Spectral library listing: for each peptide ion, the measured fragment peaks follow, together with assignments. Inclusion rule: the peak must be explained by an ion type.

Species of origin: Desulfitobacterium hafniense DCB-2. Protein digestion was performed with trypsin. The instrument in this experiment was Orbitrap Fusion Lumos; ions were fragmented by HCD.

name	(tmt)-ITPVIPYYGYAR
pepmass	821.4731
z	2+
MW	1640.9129
Peak m/z,Abund,Ion
136.077,187,immonium Y
158.094,53,y1-NH3
169.135,80,int PV-CO
175.120,232,y1
197.130,134,int PV
199.109,42,int TP
221.094,49,int YG
229.131,53,y2-NH3
230.172,1000,whole tag
233.130,181,int PY-CO
246.157,39,y2
261.125,211,int PY
298.179,125,int TPV
310.215,59,int PVI
315.262,400,a1
343.257,478,b1
384.158,54,int YYG
392.196,50,y3-NH3
411.263,37,int TPVI
416.311,67,a2
424.190,102,int PYY
426.296,53,b2-H2O
444.306,346,b2
449.218,46,y4-NH3
466.245,76,y4
481.212,109,int PYYG
612.282,77,y5-NH3
612.433,166,a4
629.310,63,y5
640.429,301,b4
644.276,85,int PYYGY
715.315,46,int PYYGYA
725.518,102,a5
753.514,362,b5
872.401,207,y7-NH3
889.427,502,y7
1002.512,135,y8
1013.633,55,b7
1101.579,79,y9
1181.610,31,y10-NH3
1198.635,842,y10
1281.672,32,y11-H2O
1299.683,447,y11
Reliability: 99%

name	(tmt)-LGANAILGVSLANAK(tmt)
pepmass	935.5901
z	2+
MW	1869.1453
Peak m/z,Abund,Ion
186.089,30,int AN
230.172,991,whole tag
299.174,39,int NAI
314.149,76,int GANA
315.262,220,a1
343.258,257,b1
376.280,347,y1
400.280,242,b2
443.322,159,a3
447.318,280,y2
471.318,240,b3
544.335,40,y3-NH3
557.367,115,a4
561.362,327,y3
585.362,682,b4
628.404,346,a5
632.399,306,y4
656.400,1000,b5
741.490,242,a6
745.484,145,y5
752.458,37,b6-NH3
769.484,773,b6
815.490,36,y6-NH3
832.517,399,y6
854.575,45,a7
882.570,418,b7
926.583,30,prec-H2O^2
927.076,107,prec-NH3^2
931.586,115,y7
939.592,498,b8
971.582,49,y8-NH3
988.608,447,y8
1010.666,94,a9
1038.661,283,b9
1084.668,53,y9-NH3
1101.694,406,y9
1107.683,86,b10-H2O
1125.694,203,b10
1214.779,120,y10
1220.768,82,b11-H2O
1238.778,69,b11
1285.816,76,y11
1309.816,84,b12
1399.860,58,y12
1423.860,62,b13
1494.897,36,b14
1527.920,89,y14
Reliability: 99%